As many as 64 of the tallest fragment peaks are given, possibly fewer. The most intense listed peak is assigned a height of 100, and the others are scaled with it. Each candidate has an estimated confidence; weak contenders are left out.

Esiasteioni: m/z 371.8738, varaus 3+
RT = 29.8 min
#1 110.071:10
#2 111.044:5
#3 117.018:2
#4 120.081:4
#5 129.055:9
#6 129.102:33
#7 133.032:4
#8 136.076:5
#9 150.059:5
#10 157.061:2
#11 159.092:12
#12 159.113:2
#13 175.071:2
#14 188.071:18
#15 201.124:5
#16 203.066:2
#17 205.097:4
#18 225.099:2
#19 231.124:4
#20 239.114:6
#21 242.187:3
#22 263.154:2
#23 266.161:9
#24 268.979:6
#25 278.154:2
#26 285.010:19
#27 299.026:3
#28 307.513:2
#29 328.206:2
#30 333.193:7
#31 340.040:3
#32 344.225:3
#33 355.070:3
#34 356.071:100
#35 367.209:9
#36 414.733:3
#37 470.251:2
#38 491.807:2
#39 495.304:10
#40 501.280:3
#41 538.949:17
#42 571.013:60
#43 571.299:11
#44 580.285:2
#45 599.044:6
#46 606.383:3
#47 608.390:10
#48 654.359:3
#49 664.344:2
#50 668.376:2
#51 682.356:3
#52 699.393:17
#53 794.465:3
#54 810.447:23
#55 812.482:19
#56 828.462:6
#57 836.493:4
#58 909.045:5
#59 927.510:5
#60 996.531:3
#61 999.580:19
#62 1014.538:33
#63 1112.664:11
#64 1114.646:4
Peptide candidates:
1. VSDIKTHKW 0.99
Modified residues: none | Elemental formula: C51H80N14O14 | Bond coverage: 8 of 8 | Source protein: cAMP-dependent protein kinase catalytic subunit beta (PRKACB, P22694) | Protein positions: 289-297 | Species: Homo sapiens | Neutral mass: 1112.600 Da | Order taken from the database: none
Peak labels:
ion	m/z
y1	205.097
y2	333.193
y3	470.251
y4	571.299
y5	699.393
y6	812.482
y7	927.510
y8	1014.538
y6-H2O	794.465
y8-H2O	996.531
b5-H2O 2+	263.154
a2	159.113
internal-KTH	367.209
internal-KTHK	495.304
imm. H	110.071
imm. W	159.092

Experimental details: Organism of origin: Homo sapiens. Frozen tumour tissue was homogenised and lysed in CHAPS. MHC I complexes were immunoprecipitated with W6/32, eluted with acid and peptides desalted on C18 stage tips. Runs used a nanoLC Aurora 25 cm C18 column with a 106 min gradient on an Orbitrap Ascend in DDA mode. Sample conditions: material: primary tumor tissue (colon); clinical group: colorectal adenocarcinoma; extract: HLA class I peptides (W6/32 immunoprecipitation). No protease was used to prepare these peptides. Source instrument: Orbitrap Ascend.